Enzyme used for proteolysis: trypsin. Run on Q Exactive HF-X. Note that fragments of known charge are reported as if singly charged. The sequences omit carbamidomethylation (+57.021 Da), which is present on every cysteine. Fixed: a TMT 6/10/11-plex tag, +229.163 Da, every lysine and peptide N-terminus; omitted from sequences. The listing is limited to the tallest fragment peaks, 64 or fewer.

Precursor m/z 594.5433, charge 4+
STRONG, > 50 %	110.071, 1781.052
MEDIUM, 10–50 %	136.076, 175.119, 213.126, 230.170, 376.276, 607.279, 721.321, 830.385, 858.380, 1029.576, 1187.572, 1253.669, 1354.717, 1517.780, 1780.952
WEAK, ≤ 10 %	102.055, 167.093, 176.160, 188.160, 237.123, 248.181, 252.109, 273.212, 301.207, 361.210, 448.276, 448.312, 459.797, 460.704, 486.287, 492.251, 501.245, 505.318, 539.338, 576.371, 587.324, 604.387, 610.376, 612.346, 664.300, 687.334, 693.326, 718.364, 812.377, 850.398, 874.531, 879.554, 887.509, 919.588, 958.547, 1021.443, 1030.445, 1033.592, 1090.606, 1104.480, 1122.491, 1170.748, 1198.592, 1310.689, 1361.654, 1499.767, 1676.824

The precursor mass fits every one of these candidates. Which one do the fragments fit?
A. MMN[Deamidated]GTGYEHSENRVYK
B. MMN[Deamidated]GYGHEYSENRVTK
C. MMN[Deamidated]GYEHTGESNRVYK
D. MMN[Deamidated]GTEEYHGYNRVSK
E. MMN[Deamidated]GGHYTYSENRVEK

MMN[Deamidated]GGHYTYSENRVEK, candidate E. b and y ion matches: 6 for A, 7 for B, 6 for C, 5 for D and 16 for E.

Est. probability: 0.99
Matched peaks: 376.276 is y1, 505.318 is y2, 604.387 is y3, 874.531 is y5, 1090.606 is y7, 1253.669 is y8, 1354.717 is y9, 1517.780 is y10, 361.210 is b1, 492.251 is b2, 607.279 is b3, 664.300 is b4, 721.321 is b5, 858.380 is b6, 1021.443 is b7, 1122.491 is b8, 1499.767 is y10-H2O, 1104.480 is b8-H2O, 693.326 is a5, 830.385 is a6, 252.109 is int GGH, 102.055 is imm(E), 110.071 is imm(H), 136.076 is imm(Y), 230.170 is whole tag